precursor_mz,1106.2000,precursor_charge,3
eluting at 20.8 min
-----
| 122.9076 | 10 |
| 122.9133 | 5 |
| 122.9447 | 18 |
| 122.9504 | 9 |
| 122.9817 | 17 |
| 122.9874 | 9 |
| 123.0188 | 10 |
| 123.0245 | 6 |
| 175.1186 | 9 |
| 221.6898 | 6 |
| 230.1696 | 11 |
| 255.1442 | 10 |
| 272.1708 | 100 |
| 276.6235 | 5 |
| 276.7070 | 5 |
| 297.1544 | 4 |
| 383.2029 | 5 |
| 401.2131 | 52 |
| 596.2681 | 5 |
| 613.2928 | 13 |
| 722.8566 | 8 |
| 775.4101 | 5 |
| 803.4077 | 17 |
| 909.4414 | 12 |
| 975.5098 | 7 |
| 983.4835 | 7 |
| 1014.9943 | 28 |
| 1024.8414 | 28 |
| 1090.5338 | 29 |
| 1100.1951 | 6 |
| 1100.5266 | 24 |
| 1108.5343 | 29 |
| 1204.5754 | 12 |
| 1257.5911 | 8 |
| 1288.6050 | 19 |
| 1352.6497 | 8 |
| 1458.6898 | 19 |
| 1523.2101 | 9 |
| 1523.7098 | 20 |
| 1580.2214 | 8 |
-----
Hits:
1. [Acetyl]-SDSNK[TMT6plex]PLC[Carbamidomethyl]DRPGGGPVGQDAQPAQPDEPR	high
Error: +1.2 ppm
Share of listed intensity explained: 81%
Cleavages seen: 11 of 28
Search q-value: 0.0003
Protein's organism: Oceanidesulfovibrio marinus
Measured neutral mass: 3315.578 Da
Peak labels: 175.12: y1, 230.17: tag ion, 255.14: y2-17, 272.17: y2, 297.15: internal AQP, 383.20: y3-18, 401.21: y3, 596.27: y5-17, 613.29: y5, 722.86: b10^2, 775.41: a5, 803.41: b5, 909.44: y8, 983.48: b17^2, 1014.99: y20^2, 1024.84: y27^3, 1090.53: y10-18, 1100.20: precursor-18^3, 1100.53: precursor-17^3, 1108.53: y10, 1204.58: b21^2, 1257.59: y24^2, 1288.61: b9, 1352.65: b24^2, 1458.69: b26^2, 1523.21: b27^2, 1523.71: b27^2 isotope

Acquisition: The sample is from Oceanidesulfovibrio marinus. Cells lysed by sonication in 8 M urea; reduced, alkylated, trypsin digested; TMT labelled, pooled; high-pH reverse-phase fractionation; nanoLC-MS/MS on Q Exactive Plus, NSI positive mode, data-dependent acquisition. Recorded for this sample: run type: fraction series; strain: CS1; material: cells. Proteins were subjected to digestion with trypsin. The peptide ions were fragmented by HCD; the mass spectrometer was Q Exactive Plus.